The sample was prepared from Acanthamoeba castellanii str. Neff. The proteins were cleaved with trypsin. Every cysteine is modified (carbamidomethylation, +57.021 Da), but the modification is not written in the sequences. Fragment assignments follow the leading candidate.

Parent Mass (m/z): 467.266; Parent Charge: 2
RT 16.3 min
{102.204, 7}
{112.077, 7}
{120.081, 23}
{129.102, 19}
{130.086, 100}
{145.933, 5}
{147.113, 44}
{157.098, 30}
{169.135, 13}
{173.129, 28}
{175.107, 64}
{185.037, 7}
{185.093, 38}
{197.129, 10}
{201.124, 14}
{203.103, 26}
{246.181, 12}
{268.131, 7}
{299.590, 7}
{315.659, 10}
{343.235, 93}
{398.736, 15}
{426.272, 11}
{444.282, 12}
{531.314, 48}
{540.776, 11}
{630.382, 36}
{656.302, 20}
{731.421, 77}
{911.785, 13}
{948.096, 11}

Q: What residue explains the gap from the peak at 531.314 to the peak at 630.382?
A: Gap of 99.068 observed, consistent with residue mass 99.068 for valine (V).

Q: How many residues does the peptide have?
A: Number of residues: 9.

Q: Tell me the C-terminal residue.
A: It is lysine (K).

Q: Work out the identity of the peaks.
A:
147.113: y1 +K
246.181: y2 +V
343.235: y3 +P
444.282: y4 +T
531.314: y5 +S
630.382: y6 +V
203.103: b2 +TT
129.102: y1-H2O
130.086: y1-NH3
426.272: y4-H2O
185.093: b2-H2O
175.107: a2
169.135: internal PV-CO
173.129: internal TV-CO
197.129: internal PV
201.124: internal TV

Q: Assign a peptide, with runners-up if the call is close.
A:
1. TTTVSTPVK (very high)

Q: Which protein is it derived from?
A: Inner membrane component domain-containing protein (ACA1_289930, L8HJ72), residues 18 to 26.

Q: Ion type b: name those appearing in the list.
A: b2.